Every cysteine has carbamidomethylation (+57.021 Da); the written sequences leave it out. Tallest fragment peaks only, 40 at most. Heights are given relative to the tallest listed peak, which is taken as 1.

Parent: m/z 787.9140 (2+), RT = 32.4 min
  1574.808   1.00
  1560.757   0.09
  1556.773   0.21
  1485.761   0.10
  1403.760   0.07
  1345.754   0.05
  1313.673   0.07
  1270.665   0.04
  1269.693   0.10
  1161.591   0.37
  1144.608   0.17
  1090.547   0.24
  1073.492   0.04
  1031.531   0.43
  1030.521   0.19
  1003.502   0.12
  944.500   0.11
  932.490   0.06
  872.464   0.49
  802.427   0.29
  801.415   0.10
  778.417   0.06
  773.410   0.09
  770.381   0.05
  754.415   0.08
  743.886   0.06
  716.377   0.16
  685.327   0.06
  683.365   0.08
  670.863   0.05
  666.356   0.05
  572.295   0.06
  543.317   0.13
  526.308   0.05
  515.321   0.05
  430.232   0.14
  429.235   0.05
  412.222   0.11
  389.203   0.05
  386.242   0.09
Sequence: SGVGIASMGVMRPELA
Confidence in the match: 99%
Calculated monoisotopic mass: 1573.7956 Da | Explained intensity: 48% | Bond coverage: 8 of 15 | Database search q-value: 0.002 | Cleavage: one end was not made by the enzyme | Stretches of unproven order: S1-V3, G4-I5, G9-V10, M11-R12, P13-L15
Fragment annotation: 429.235 (y4), 572.295 (b7), 666.356 (y13^2), 685.327 (b8-H2O), 716.377 (y6), 872.464 (y8), 1003.502 (y9), 1073.492 (y10-NH3), 1090.547 (y10), 1161.591 (y11), 1313.673 (y13-H2O), 1485.761 (b15), 1574.808 (p)

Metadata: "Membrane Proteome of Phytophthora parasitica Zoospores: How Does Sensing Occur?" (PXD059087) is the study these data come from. The sample material stems from Phytophthora nicotianae. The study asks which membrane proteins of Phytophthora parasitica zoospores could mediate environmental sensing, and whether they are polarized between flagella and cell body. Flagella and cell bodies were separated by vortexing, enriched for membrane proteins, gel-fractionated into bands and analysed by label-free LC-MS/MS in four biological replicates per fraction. Recorded for this sample: material: zoospore flagella membrane fraction; time: zoospore stage; medium: V8 liquid medium, then 2% water agar for 7 days, zoospores released in water; extract: membrane-enriched (Mem-PER), SDS-PAGE gel band in-gel tryptic digest. Enzyme used for proteolysis: trypsin. Measured on timsTOF Pro.